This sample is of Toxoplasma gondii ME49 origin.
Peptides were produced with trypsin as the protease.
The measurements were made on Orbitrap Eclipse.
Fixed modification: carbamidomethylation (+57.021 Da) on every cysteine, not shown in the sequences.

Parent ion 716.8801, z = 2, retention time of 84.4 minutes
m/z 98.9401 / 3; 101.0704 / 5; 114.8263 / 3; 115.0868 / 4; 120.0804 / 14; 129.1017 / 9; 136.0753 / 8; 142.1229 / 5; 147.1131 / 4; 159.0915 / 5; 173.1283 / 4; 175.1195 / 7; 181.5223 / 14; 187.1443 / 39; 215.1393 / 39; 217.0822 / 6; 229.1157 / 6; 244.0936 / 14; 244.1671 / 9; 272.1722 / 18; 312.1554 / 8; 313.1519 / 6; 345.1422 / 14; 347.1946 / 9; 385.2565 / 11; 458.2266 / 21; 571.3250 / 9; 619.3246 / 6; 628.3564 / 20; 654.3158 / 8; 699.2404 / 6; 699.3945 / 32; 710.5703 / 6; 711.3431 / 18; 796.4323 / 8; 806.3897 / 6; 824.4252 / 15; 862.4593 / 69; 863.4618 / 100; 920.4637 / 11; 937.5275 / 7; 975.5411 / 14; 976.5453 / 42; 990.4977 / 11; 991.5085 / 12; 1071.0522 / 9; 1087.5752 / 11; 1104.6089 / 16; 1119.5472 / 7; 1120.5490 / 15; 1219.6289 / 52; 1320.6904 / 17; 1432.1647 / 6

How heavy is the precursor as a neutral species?
1431.746 Da, found by subtracting 1.00728 from the m/z and multiplying the difference by 2.

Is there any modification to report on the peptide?
No, none to report.

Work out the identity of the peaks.
175.1195 -> y1, 272.1722 -> y2, 385.2565 -> y3, 628.3564 -> y5, 699.3945 -> y6, 862.4593 -> y7, 975.5411 -> y8, 215.1393 -> b2, 458.2266 -> b4, 312.1554 -> b3-H2O, 187.1443 -> a2, 345.1422 -> internal-TDQ, 101.0704 -> imm Q, 136.0753 -> imm Y, 159.0915 -> imm W

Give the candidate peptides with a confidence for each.
ITDQIYAGWLPR
Estimated probability: 0.99